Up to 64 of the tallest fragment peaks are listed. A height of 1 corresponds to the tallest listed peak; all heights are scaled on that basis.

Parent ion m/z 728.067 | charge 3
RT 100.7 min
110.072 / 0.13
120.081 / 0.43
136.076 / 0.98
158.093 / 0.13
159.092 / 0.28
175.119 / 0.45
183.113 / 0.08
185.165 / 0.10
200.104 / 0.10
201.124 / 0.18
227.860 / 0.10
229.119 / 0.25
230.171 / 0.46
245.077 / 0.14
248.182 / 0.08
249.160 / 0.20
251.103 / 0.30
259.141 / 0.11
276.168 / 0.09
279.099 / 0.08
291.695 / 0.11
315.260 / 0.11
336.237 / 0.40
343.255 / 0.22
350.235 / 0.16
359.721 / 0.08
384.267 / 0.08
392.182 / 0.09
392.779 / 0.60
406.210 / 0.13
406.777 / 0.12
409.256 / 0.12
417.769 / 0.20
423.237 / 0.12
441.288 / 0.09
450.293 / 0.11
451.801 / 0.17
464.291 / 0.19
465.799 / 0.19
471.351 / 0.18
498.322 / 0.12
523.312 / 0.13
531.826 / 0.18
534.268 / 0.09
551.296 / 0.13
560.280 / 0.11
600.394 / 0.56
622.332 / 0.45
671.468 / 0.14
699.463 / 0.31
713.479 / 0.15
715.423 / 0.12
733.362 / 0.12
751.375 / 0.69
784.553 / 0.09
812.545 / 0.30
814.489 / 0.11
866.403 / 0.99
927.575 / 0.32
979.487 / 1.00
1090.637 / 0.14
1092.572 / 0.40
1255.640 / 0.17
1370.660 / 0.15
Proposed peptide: IK[+229.1629]EVLDYLLDEAQFTR (confident)
Protein: Transcription termination factor, mitochondrial (mTTF, Q9V3F3) | Organism: Drosophila melanogaster | Precursor neutral mass: 2181.179 Da | Order taken from the database: I1-K2
What each peak is: 979.487 y8, 866.403 y7, 136.076 Y immonium, 751.375 y6, 600.394 b3, 230.171 tag ion, 622.332 y5, 175.119 y1, 120.081 F immonium, 1092.572 y9, 927.575 b6, 699.463 b4, 812.545 b5, 251.103 int. DY-CO, 229.119 int. EV, 464.291 b6^2+, 201.124 int. EV-CO, 471.351 b2, 1255.640 y10, 350.235 b4^2+, 1370.660 y11, 1090.637 b7, 245.077 int. DE, 671.468 a4, 158.093 y1-NH3, 406.210 y3-NH3, 551.296 y4, 406.777 b5^2+, 733.362 y6-H2O, 423.237 y3, 291.695 b3-H2O^2+, 259.141 y2-NH3, 200.104 int. AQ, 784.553 a5, 392.182 int. LDY, 534.268 y4-NH3, 276.168 y2, 279.099 int. DY

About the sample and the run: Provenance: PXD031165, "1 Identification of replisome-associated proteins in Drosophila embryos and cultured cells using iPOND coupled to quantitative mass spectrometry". The sample was prepared from Drosophila melanogaster. Sample conditions: extract: iPOND streptavidin pull-down of EdU-labelled nascent chromatin; multiplexed conditions: EdU pulse and thymidine chase replicates. The proteins underwent trypsin digestion. Note that fragmentation was by HCD.